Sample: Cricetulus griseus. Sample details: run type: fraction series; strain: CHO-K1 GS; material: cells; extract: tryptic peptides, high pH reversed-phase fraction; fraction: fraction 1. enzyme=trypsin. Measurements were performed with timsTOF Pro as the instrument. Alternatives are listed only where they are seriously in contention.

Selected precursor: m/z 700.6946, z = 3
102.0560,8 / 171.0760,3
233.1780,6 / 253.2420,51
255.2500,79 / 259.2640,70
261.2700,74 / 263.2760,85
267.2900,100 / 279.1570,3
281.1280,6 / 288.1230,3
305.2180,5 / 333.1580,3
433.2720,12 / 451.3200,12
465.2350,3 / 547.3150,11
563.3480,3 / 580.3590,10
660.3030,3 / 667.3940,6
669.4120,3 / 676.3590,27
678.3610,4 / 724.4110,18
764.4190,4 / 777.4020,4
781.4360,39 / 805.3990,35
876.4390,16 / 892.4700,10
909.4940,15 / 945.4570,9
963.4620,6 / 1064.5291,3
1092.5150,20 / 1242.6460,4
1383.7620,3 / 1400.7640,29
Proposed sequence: (tmtpro)-QNEEASEVQGGSEK(tmtpro)
Confidence in the match: 99%
Other contenders: n/a
Mods: a TMTpro tag on the N-terminus and a TMTpro tag on K14 | Chemical formula: C74[13C]14H144N20[15N]4O34 | Theoretical neutral mass: 2099.0628 Da | Cleavages seen: 13 of 13 | Measured neutral mass: 2099.062 Da | Order taken from the database: none
Matched peaks: imm(E) (102.0560) | b1+ (433.2720) | y1+ (451.3200) | b2+ (547.3150) | y2+ (580.3590) | y3+ (667.3940) | b3+ (676.3590) | y4+ (724.4110) | y5-NH3+ (764.4190) | a4+ (777.4020) | y5+ (781.4360) | b4+ (805.3990) | b5+ (876.4390) | y6-NH3+ (892.4700) | y6+ (909.4940) | b6-H2O+ (945.4570) | b6+ (963.4620) | b7+ (1092.5150)